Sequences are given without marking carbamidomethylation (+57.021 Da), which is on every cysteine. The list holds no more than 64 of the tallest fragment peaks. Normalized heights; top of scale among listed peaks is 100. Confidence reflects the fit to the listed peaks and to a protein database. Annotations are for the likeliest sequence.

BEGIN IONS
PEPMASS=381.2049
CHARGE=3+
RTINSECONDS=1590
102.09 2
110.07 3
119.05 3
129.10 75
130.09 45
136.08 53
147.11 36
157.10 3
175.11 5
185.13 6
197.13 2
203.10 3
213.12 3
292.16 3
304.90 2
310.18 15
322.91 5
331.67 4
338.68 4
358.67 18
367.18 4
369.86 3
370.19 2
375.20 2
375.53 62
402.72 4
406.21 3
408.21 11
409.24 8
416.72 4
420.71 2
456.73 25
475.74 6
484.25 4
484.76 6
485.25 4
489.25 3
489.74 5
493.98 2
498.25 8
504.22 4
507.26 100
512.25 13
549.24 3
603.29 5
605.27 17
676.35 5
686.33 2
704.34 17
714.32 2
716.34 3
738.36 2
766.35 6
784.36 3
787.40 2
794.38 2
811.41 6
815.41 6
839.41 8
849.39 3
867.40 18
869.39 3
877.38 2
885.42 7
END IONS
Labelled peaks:
| m/z | ion |
|---|---|
| 147.11 | y1 +K |
| 310.18 | y2 +Y |
| 409.24 | y3 +V |
| 811.41 | y6 +MRD |
| 406.21 | y6^2 |
| 456.73 | y7^2 +T |
| 507.26 | y8^2 +T |
| 367.18 | b6^2 |
| 416.72 | b7^2 +V |
| 498.25 | b8^2 +Y |
| 129.10 | y1-H2O |
| 130.09 | y1-NH3 |
| 292.16 | y2-H2O |
| 794.38 | y6-NH3 |
| 213.12 | b2-NH3 |
| 157.10 | b3-H2O^2 |
| 716.34 | b6-NH3 |
| 358.67 | b6-NH3^2 |
| 815.41 | b7-NH3 |
| 408.21 | b7-NH3^2 |
| 489.25 | b8-H2O^2 |
| 489.74 | b8-NH3^2 |
| 375.20 | precursor-H2O^3 |
| 375.53 | precursor-NH3^3 |
| 175.11 | internal TT-CO |
| 203.10 | internal TT |
| 504.22 | internal TMRD |
| 136.08 | Imm-Y |
Likeliest peptide: KTTMRDVYK (0.99)
Mods: none
Formula: C49H84N14O15S
Calculated monoisotopic mass: 1140.5961 Da
Explained intensity: 74%
From protein: Rab GDP dissociation inhibitor beta (GDI2, P50395)
Location: 165-173
Taxon: Homo sapiens

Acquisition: Sample: Homo sapiens. The study asks which proteins released by acute myeloid leukemia blasts, either as soluble secreted factors or in extracellular vesicles such as exosomes, might mediate apoptosis resistance as measured by the Anti-Apoptotic Index. This part holds 10 runs in two series (A and B, five each). Sample details: clinical group: acute myeloid leukemia; method: Q Exactive LC-MS/MS. Enzyme used for proteolysis: trypsin. Fragmentation used: HCD.